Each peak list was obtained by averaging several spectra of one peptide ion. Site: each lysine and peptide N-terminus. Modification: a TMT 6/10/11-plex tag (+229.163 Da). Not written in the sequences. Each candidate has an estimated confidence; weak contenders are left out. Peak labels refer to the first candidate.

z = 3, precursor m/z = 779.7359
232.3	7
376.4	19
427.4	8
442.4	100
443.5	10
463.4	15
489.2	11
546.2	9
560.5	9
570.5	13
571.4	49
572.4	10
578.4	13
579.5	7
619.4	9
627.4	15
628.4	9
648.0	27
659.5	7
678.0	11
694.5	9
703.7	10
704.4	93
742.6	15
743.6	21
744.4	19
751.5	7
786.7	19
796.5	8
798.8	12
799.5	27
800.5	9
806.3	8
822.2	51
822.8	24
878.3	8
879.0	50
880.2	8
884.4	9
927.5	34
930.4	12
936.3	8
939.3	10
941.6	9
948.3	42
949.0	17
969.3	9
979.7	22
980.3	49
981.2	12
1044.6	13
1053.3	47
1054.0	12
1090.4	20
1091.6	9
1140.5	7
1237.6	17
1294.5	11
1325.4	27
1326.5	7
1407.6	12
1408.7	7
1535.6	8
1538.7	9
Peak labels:
y2	232.3
y4	442.4
y6	627.4
y8	799.5
y9	930.4
b3	571.4
b6	796.5
b7	927.5
b9	1237.6
b9 2+	619.4
b10 2+	648.0
b11 2+	704.4
b12	1538.7
b13 2+	798.8
b16 2+	948.3
b18 2+	1053.3
b18-H2O 2+	1044.6
y4 13C	443.5
b3 13C	572.4
y8 13C	800.5
Candidate: DLIGPAMYFGLMGDGQPIGR - 0.99
Chemical formula: C102[13C]4H166N25[15N]O29S2
Source protein: Probable UDP-arabinopyranose mutase 1 (UPTG, P80607)
Residues: 224-243

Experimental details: Species: Zea mays. Precursor fragmentation: CID. Fragment masses are of low resolution, good to about 0.5 m/z.